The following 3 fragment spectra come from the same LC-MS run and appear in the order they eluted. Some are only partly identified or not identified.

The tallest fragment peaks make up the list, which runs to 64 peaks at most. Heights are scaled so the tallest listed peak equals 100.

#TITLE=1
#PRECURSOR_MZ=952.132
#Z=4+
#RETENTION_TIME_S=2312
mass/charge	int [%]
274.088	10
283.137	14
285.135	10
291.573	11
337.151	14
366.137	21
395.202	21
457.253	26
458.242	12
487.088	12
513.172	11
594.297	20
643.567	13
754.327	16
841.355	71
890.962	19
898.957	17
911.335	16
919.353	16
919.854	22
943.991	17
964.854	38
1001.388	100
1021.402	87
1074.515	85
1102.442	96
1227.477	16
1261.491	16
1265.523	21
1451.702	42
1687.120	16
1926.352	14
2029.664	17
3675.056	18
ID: NEC[+57.0215]HPERTDGC[+57.0215]QHFC[+57.0215]LPGQESYTC[+57.0215]SC[+57.0215]AQGYR as its M+1 isotope (55%); or NEC[+57.0215]HPERTDGC[+57.0215]QHFC[+57.0215]LPGQ[+0.9840]ESYTC[+57.0215]SC[+57.0215]AQGYR (35%)
Ions assigned under the best match:
| m/z | ion |
|---|---|
| 283.137 | PGQ internal |
| 285.135 | HF internal |
| 395.202 | y3 |
| 594.297 | y5 |
| 643.567 | b15^3 |
| 754.327 | y6 |
| 841.355 | y7 |
| 964.854 | b15^2 |
| 1001.388 | y8 |
| 1021.402 | b16^2 |
| 1102.442 | y9 |
| 1261.491 | b21-H2O^2 |

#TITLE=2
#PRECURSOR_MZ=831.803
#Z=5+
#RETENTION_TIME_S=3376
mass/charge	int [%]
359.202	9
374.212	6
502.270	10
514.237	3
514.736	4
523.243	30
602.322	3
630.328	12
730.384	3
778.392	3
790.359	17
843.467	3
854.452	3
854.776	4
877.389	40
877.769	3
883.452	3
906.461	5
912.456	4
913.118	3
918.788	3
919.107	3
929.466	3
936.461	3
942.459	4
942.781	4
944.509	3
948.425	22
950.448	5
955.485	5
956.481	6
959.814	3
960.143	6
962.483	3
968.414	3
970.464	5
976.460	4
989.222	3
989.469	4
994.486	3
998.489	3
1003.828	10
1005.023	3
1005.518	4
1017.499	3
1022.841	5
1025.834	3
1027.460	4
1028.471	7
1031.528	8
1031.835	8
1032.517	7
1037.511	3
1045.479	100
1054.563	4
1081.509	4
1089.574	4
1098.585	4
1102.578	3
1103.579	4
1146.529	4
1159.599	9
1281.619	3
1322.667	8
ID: ALASEC[+57.0215]AQHLSLPLRYVVVSHTAGSSC[+57.0215]NTPASC[+57.0215]QQQAR (90%)
Modifications: carbamidomethylation on C6, carbamidomethylation on C27 and carbamidomethylation on C33
Formula: C172H280N56O58S3
Calculated monoisotopic mass: 4153.9844 Da
Intensity explained: 62%
Cleavages seen: 15 of 37
Ions assigned:
| m/z | ion |
|---|---|
| 374.212 | y3 |
| 502.270 | y4 |
| 514.237 | y9-H2O^2 |
| 514.736 | y9-H2O^2 isotope |
| 523.243 | y9^2 |
| 630.328 | y5 |
| 790.359 | y6 |
| 877.389 | y7 |
| 883.452 | b25^3 |
| 912.456 | b26^3 |
| 948.425 | y8 |
| 968.414 | b9 |
| 1003.828 | b28^3 |
| 1005.023 | b18^2 |
| 1005.518 | b18^2 isotope |
| 1027.460 | y9-H2O |
| 1037.511 | b29^3 |
| 1045.479 | y9 |
| 1054.563 | b19^2 |
| 1081.509 | b10 |
| 1089.574 | b20-NH3^2 |
| 1146.529 | y10 |
| 1281.619 | b12 |

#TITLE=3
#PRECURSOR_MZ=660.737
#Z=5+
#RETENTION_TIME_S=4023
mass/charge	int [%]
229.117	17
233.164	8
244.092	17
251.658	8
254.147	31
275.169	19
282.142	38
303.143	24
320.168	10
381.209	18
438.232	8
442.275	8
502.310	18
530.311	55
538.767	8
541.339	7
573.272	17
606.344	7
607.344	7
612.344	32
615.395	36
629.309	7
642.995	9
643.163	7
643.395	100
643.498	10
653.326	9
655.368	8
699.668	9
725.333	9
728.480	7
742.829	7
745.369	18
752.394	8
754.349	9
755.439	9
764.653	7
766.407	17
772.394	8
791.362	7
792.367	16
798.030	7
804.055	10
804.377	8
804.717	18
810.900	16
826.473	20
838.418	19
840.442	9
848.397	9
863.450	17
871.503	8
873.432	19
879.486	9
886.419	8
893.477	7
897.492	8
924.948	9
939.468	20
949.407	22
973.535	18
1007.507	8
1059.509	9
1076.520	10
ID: YRPLILDQWQHVELSDGTAHTITDAYAGK as its M+1 isotope (90%)
Modifications: none
Formula: C148H224N40O46
Calculated monoisotopic mass: 3297.6418 Da
Intensity explained: 44%
Cleavages seen: 15 of 28
Ions assigned:
| m/z | ion |
|---|---|
| 275.169 | y3 |
| 303.143 | b2-NH3 |
| 320.168 | b2 |
| 438.232 | y4 |
| 502.310 | a4 |
| 530.311 | b4 |
| 538.767 | y10^2 |
| 615.395 | a5 |
| 643.395 | b5 |
| 653.326 | y13^2 |
| 725.333 | y7 |
| 754.349 | y15^2 |
| 766.407 | b12-H2O^2 |
| 810.900 | y16^2 |
| 838.418 | y8 |
| 848.397 | y23^3 |
| 871.503 | b7 |
| 924.948 | y18^2 |
| 939.468 | y9 |
| 1059.509 | y10-NH3 |
| 1076.520 | y10 |

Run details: Taxon: Homo sapiens. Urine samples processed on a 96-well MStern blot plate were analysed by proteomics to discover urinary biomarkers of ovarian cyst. Experimental condition: material: urine; method: MStern blot, Q Exactive, 75 min gradient, DDA. enzyme=trypsin. Acquired with HCD fragmentation.